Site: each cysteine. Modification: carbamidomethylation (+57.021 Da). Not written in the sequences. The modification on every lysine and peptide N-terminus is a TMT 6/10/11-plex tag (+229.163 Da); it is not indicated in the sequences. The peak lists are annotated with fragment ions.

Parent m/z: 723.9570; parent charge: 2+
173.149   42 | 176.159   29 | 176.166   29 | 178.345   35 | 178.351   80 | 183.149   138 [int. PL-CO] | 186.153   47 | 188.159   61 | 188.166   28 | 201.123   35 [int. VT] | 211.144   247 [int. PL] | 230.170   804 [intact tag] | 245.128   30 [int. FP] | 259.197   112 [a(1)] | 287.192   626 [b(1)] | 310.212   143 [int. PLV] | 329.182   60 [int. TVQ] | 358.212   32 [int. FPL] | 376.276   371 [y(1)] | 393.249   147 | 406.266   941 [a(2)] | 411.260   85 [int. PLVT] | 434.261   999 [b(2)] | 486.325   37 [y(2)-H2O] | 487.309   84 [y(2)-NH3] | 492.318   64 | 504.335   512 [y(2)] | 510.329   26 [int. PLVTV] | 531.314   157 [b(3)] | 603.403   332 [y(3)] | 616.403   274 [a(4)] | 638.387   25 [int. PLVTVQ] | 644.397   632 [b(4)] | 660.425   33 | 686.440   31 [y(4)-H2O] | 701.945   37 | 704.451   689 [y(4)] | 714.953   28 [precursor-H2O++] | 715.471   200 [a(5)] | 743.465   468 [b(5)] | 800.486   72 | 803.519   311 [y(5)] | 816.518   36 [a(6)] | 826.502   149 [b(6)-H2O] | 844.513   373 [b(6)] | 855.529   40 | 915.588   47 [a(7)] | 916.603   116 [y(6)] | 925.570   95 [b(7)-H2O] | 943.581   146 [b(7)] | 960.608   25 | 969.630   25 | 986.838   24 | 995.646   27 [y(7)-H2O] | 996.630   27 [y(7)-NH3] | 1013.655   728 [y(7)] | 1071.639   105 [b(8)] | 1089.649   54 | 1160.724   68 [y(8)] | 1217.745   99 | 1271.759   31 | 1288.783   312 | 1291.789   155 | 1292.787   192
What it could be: {"GFPLVTVQK": "high, 99%"}
Mods: only the fixed ones | Calculated monoisotopic mass: 1445.9012 Da | Cleavages seen: 8 of 8 | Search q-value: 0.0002 | From protein: Leucyl-cystinyl aminopeptidase (LNPEP, Q9UIQ6) | Position in protein: 615-623 | Protein's organism: Homo sapiens | Order taken from the database: none

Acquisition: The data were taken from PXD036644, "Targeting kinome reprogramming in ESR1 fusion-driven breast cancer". Species listed for the study: Homo sapiens and Mus musculus. Protease: trypsin. Data were collected with HCD fragmentation on LTQ Orbitrap.